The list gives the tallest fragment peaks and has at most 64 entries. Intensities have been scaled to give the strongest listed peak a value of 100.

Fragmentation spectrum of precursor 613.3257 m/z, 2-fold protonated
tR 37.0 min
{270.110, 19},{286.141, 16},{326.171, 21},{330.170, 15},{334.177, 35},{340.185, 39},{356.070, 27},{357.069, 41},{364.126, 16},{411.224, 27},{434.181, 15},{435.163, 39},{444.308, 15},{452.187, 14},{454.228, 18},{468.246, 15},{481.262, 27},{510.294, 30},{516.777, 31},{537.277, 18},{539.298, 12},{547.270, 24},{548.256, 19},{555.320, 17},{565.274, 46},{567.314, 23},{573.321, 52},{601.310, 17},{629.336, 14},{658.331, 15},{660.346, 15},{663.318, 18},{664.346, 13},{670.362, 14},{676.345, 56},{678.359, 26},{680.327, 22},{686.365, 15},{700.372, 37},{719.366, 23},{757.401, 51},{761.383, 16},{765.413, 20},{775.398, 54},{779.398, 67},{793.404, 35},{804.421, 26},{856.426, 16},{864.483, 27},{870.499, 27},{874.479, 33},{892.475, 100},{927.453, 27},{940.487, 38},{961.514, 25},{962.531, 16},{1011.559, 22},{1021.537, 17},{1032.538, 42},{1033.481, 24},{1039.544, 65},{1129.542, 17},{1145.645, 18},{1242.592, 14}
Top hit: VPELAGPDLFPA
Estimated confidence: 99%
Modified residues: none
Formula: C58H88N12O17
Mass error: -1.8 ppm
Intensity explained: 30%
Bonds covered: 6 of 11
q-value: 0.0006
Source protein: Class II glutamine amidotransferase domain protein (MXAN_4346, Q1D4A4)
Location: 266-277
Residues the ladder does not order: V1-E3, L4-A5, P7-D8, P11-A12
Fragment annotation:
334.177 → y3
326.171 → b3
510.294 → b5
567.314 → b6
779.398 → b8
892.475 → b9
1039.544 → b10
761.383 → b8-H2O
874.479 → b9-H2O
1021.537 → b10-H2O
864.483 → a9
270.110 → int GPD
340.185 → int PEL
411.224 → int PELA
468.246 → int PELAG
Further peaks fit a co-eluting peptide: QHDALLGAEDPKLSEMALLASVVHTYQK, charge 5, m/z 613.72; its peaks: b4 452.187, b5 565.274, y5 676.345, b6 678.359, y8 961.514

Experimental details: Origin (species): Myxococcus xanthus DK 1622. The sample: strain: DK1622 background; material: cells. The proteins had been digested by trypsin. The mass spectrometer used was Orbitrap Exploris 480, with HCD as the fragmentation method.